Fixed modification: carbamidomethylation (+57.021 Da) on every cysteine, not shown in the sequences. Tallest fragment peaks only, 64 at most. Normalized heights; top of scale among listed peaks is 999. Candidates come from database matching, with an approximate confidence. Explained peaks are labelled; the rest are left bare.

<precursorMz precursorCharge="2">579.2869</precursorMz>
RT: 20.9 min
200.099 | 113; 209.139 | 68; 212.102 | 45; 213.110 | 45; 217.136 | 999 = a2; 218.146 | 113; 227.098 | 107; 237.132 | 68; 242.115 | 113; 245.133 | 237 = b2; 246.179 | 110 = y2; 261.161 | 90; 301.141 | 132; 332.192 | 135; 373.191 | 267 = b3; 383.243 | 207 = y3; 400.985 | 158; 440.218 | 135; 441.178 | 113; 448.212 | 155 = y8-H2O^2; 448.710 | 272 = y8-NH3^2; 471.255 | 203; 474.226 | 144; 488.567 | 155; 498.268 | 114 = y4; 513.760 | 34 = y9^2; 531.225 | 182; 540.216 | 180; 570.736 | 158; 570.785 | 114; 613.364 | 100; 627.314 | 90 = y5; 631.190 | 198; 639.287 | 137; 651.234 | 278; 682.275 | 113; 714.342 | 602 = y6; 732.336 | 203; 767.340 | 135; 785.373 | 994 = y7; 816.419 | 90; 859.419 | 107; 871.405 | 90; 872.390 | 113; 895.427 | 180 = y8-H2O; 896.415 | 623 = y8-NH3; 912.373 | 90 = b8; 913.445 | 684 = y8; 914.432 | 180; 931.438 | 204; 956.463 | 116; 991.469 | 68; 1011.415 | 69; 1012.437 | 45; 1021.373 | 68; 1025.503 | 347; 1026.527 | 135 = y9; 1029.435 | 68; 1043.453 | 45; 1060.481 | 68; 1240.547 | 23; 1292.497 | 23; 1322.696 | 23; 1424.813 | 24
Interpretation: MLQASEDHVK, 0.65; or MIQASEDHVK, 0.30
Measured neutral mass: 1156.559 Da

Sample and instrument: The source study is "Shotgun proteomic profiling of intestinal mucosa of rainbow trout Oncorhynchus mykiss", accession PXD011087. The sample was taken from Oncorhynchus mykiss. Experimental condition: material: posterior intestinal mucosa; treatment: mock exposure (sterile tryptic soya broth); time: 3 days post exposure; extract: FASP tryptic digest. Proteolysis was carried out with trypsin. Measurements were performed with TripleTOF 5600 as the instrument.